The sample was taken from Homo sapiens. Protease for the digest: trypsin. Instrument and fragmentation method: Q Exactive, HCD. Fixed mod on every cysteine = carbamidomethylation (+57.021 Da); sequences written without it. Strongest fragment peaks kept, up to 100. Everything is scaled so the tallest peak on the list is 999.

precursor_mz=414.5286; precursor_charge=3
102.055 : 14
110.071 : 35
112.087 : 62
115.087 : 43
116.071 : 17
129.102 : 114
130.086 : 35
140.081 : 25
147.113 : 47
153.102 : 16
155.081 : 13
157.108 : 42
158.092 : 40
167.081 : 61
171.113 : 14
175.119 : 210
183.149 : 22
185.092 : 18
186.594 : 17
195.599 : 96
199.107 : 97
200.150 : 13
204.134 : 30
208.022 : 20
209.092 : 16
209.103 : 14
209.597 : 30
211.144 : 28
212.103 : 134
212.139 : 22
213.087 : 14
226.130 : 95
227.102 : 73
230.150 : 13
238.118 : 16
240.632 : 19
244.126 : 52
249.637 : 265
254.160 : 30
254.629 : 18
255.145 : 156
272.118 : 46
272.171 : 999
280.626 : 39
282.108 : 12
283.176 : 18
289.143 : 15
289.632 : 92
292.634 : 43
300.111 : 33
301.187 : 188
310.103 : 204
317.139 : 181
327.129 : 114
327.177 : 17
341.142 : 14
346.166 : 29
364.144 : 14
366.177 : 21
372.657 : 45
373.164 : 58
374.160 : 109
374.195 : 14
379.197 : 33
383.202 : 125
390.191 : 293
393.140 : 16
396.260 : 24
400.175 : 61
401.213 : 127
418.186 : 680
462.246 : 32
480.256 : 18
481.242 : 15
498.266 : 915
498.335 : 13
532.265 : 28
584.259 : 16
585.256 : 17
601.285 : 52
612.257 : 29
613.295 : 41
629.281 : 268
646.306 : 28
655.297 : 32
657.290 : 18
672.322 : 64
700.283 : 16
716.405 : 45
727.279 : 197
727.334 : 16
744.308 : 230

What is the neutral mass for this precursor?
1240.564 Da. Working: subtract the proton mass 1.00728 from the m/z, then multiply by 3.

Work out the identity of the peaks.
175.119 (y1), 272.171 (y2), 401.213 (y3), 498.266 (y4), 249.637 (y4++), 613.295 (y5), 727.334 (y6), 317.139 (b2), 418.186 (b3), 209.597 (b3++), 629.281 (b5), 744.308 (b6), 372.657 (b6++), 157.108 (y1-H2O), 158.092 (y1-NH3), 254.160 (y2-H2O), 255.145 (y2-NH3), 383.202 (y3-H2O), 480.256 (y4-H2O), 481.242 (y4-NH3), 240.632 (y4-H2O++), 300.111 (b2-NH3), 400.175 (b3-H2O), 612.257 (b5-NH3), 727.279 (b6-NH3), 364.144 (b6-NH3++), 289.143 (a2), 390.191 (a3), 601.285 (a5), 171.113 (int. TP-CO), 185.092 (int. DP-CO), 199.107 (int. TP), 209.092 (int. PE-H2O), 212.103 (int. PN), 213.087 (int. DP), 227.102 (int. PE), 327.129 (int. PND), 102.055 (E immonium), 112.087 (R-NH3 immonium)

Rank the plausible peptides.
RCTPNDPEPR
Conf.: secure, 99%

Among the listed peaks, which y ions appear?
y1, y2, y3, y4, y5 and y6.